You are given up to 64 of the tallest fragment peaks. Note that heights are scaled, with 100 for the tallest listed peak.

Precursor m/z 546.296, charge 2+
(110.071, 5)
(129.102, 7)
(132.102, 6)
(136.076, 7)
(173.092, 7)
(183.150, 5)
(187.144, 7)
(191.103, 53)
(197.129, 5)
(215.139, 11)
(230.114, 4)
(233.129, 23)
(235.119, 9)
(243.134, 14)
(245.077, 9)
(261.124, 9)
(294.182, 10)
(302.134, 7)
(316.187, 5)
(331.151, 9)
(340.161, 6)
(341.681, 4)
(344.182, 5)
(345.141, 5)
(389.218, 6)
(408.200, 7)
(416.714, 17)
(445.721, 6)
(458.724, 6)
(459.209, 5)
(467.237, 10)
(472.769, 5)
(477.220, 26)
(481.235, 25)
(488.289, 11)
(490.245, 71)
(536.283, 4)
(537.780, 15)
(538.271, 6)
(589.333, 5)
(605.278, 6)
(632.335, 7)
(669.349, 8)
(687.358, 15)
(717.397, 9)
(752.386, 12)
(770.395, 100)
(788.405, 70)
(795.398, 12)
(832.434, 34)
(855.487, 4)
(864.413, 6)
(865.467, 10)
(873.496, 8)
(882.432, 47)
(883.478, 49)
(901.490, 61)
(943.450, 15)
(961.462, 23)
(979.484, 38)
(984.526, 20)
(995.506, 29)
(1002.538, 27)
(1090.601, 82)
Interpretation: HPNQPLTITA
Estimated confidence: 99%
Mods: none | Elemental formula: C48H78N14O15 | Calculated monoisotopic mass: 1090.5771 Da | Intensity explained: 46% | Bond coverage: 6 of 9 | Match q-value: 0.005 | Protein: Striatin-4 (STRN4, Q9NRL3) | Protein positions: 646-655 | Organism: Homo sapiens | Residues whose order the peaks leave open: H1-P2, N3-Q4, P5-L6
Peak assignments:
m/z 110.071: Imm-H
m/z 173.092: y(2)-H2O
m/z 187.144: LT-CO internal
m/z 191.103: y(2)
m/z 197.129: LT-H2O internal
m/z 215.139: LT internal
m/z 235.119: b(2)
m/z 316.187: TIT internal
m/z 331.151: b(3)-H2O
m/z 340.161: PNQ internal
m/z 344.182: b(6)++
m/z 459.209: b(4)-H2O
m/z 477.220: b(4)
m/z 537.780: parent-NH3++
m/z 669.349: b(6)-H2O
m/z 687.358: b(6)
m/z 770.395: b(7)-H2O
m/z 788.405: b(7)
m/z 873.496: a(8)
m/z 883.478: b(8)-H2O
m/z 901.490: b(8)
m/z 984.526: b(9)-H2O
m/z 1002.538: b(9)
Probably mixed in: PYKVTQDEL [z=2] - y(1) 132.102, b(2) 261.124, b(3) 389.218, b(4) 488.289, b(5) 589.333, y(5) 605.278, b(6) 717.397, b(8) 961.462, y(8) 995.506

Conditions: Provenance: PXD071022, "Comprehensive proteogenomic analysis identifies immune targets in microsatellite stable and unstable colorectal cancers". Taxonomy: Homo sapiens. The sample: material: primary tumor tissue (colon); clinical group: colorectal adenocarcinoma; extract: HLA class I peptides (W6/32 immunoprecipitation). Measurement was carried out with no protease digestion. The measurements were made on Orbitrap Ascend.